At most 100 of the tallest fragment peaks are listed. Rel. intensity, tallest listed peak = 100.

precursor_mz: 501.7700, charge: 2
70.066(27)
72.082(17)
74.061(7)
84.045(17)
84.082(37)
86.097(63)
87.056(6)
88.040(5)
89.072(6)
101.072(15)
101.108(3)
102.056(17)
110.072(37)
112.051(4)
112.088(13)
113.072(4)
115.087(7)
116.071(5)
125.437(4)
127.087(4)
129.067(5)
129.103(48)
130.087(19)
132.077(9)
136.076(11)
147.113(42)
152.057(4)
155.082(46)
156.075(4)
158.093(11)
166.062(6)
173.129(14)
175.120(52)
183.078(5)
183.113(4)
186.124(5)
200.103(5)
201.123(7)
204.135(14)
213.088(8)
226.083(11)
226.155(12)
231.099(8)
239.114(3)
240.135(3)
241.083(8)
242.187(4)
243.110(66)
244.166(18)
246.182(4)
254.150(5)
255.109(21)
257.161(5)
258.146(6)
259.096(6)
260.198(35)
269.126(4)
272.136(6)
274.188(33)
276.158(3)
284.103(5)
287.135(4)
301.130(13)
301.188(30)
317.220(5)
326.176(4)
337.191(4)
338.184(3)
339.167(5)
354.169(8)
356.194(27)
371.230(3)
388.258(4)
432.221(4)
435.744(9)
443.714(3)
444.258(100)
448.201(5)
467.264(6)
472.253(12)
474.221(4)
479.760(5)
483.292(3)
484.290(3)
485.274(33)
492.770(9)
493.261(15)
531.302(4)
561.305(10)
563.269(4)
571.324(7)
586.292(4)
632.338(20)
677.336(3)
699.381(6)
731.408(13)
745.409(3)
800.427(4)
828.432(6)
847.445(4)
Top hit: DRVTVQER [99%]
Formula: C40H71N15O15
Mass error: +0.0 ppm
Cleavages seen: 7 of 7
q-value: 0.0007
Organism: Homo sapiens
Precursor neutral mass: 1001.525 Da
Order not shown by the fragments: none
What each peak is:
72.082	immonium V
74.061	immonium T
84.045	immonium E-18
88.040	a1
101.072	immonium Q
102.056	immonium E
112.088	immonium R-17
158.093	y1-17
175.120	y1
255.109	b2-17
272.136	b2
287.135	y2-17
432.221	y3
435.744	y7-17^2
444.258	y7^2
472.253	b4
492.770	prec-18^2
493.261	prec-17^2
571.324	b5
632.338	y5
699.381	b6
731.408	y6

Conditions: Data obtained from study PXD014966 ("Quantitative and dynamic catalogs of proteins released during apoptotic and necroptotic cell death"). organism=Homo sapiens. Urea denaturation and sonication, DTT reduction, iodoacetamide alkylation, LysC/trypsin overnight digestion, C18 StageTip cleanup; label-free LC-MS/MS on Orbitrap instruments. Sample conditions: time: 1 h; method: label-free. Proteins were proteolysed with trypsin. The data were collected using HCD fragmentation.